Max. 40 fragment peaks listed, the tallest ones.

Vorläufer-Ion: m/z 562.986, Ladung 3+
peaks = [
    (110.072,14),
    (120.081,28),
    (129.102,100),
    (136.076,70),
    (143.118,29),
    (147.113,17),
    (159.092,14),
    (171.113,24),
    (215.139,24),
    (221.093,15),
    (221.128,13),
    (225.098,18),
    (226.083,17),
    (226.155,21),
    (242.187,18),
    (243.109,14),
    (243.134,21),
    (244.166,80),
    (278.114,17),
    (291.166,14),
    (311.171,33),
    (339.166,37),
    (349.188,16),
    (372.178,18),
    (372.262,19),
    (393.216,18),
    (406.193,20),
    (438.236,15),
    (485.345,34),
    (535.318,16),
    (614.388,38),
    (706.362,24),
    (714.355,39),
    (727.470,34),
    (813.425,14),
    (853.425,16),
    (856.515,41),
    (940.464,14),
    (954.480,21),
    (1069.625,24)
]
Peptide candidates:
1. QNLVYGGVELELKPK (confidence 0.99)
Mods: none | Monoisotopic mass: 1685.9352 Da | Cleavages seen: 9 of 14 | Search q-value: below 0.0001 | From protein: La protein 1 (LOC101259467, A0A3Q7HPT6) | Position in protein: 176-190 | Species: Solanum lycopersicum | Order not shown by the fragments: Q1-N2, L3-Y5, G6-V8
Interpreted peaks:
129.102 y1-H2O
136.076 Y immonium
147.113 y1
215.139 EL-CO internal
221.093 YG internal
225.098 b2-H2O
226.083 b2-NH3
226.155 y2-H2O
242.187 LK internal
243.109 b2
243.134 EL internal
244.166 y2
278.114 YGG internal
339.166 b3-NH3
372.178 ELE internal
372.262 y3
438.236 b4-NH3
485.345 y4
535.318 y10^2+
614.388 y5
714.355 b7-H2O
727.470 y6
813.425 b8-H2O
856.515 y7
1069.625 y10

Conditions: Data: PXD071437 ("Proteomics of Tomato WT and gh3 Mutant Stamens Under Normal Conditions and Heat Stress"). Species: Solanum lycopersicum. Experimental condition: strain: Micro-Tom; material: stamens from 10 mm floral buds. Digestion: trypsin. The instrument used was Q Exactive.